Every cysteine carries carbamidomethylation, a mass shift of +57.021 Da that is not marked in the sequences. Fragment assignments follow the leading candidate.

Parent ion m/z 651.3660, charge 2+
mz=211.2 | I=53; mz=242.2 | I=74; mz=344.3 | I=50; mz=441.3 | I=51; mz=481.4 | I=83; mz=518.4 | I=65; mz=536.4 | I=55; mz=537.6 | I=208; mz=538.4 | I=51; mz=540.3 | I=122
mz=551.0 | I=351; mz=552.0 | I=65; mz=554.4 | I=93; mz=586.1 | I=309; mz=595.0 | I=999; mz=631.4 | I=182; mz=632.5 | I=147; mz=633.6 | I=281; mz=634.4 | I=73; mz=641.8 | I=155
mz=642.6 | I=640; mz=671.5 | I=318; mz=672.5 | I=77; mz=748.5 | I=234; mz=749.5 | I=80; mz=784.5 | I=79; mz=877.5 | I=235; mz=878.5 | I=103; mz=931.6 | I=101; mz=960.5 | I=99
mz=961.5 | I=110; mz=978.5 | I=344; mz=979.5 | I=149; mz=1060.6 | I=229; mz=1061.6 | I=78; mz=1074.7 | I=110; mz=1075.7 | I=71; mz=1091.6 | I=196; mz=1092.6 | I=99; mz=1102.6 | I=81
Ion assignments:
  211.2 b2
  536.4 b5-H2O
  554.4 b5
  586.1 y10-H2O²⁺
  595.0 y10²⁺
  631.4 y5-H2O
  642.6 prec-H2O²⁺
  748.5 y6
  749.5 y6 M+1
  877.5 y7
  878.5 y7 M+1
  960.5 y8-H2O
  961.5 y8-NH3
  978.5 y8
  979.5 y8 M+1
  1074.7 y9-NH3
  1075.7 y9-NH3 M+1
  1091.6 y9
  1092.6 y9 M+1
Putative IDs:
- IPLTEVPFVMR - very strong, 99%
Modifications: none; Calculated mass: 1300.7213 Da; Mass error: -3.0 ppm; Share of listed intensity explained: 60%; Measured neutral mass: 1300.717 Da; Order not fixed by the main ion series: V6-R11

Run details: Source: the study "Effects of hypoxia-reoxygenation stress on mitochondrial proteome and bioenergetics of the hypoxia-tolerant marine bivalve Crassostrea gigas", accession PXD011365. Sample: Magallana gigas. Sample conditions: material: gill mitochondria; extract: phosphoprotein-enriched mitochondrial proteins. Protease: trypsin. Fragmentation by CID. Fragments were measured at unit resolution, so match them within 0.5 m/z.